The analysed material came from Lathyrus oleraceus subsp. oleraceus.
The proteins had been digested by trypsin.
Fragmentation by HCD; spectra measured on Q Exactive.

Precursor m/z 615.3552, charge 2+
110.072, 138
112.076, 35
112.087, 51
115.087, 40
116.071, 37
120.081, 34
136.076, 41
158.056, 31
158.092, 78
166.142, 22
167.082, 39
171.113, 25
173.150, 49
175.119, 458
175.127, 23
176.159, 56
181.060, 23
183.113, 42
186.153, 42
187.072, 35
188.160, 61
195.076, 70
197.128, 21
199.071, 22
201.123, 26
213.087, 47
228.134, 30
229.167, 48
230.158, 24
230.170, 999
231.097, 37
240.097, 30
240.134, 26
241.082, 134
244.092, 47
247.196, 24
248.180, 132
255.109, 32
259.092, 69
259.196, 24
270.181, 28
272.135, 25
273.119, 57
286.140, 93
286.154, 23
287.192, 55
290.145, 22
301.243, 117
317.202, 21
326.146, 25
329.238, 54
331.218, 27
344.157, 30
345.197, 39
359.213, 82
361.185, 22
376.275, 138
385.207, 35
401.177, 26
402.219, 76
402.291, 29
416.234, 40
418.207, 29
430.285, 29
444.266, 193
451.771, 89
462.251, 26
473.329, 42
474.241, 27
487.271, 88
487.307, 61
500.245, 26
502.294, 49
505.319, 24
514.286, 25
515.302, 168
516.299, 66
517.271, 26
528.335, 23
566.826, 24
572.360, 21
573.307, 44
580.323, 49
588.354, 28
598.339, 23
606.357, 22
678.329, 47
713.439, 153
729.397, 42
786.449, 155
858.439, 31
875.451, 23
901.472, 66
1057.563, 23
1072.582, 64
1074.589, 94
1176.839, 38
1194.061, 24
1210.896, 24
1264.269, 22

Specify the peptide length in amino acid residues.
Length: 10 residues.

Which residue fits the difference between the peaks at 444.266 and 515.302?
The step is 71.036; alanine (A) has residue mass 71.037 and matches it.

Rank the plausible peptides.
(+229.16)-VDAVVVGADR (very strong)

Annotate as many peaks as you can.
112.087,Imm-R-NH3
158.092,y(1)-NH3
175.119,y(1)
228.134,internal VGA
230.170,intact tag
244.092,internal GAD
270.181,internal AVV
272.135,y(2)-H2O
273.119,y(2)-NH3
286.140,internal DAV
290.145,y(2)
301.243,a(1)
329.238,b(1)
344.157,y(3)-NH3
361.185,y(3)
385.207,y(8)-NH3 2+
401.177,y(4)-NH3
418.207,y(4)
444.266,b(2)
487.307,a(3)
500.245,y(5)-NH3
515.302,b(3)
517.271,y(5)
598.339,y(6)-H2O
606.357,parent-H2O 2+
713.439,b(5)
786.449,y(8)
901.472,y(9)

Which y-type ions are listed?
y1, y2, y3, y4, y5, y8 and y9.

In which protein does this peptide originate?
Methylthioribose-1-phosphate isomerase (KIW84_013725, A0A9D5BKZ2, Pisum sativum), residues 246 to 255.

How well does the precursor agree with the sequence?
-1.6 ppm, based on a calculated m/z of 615.3562.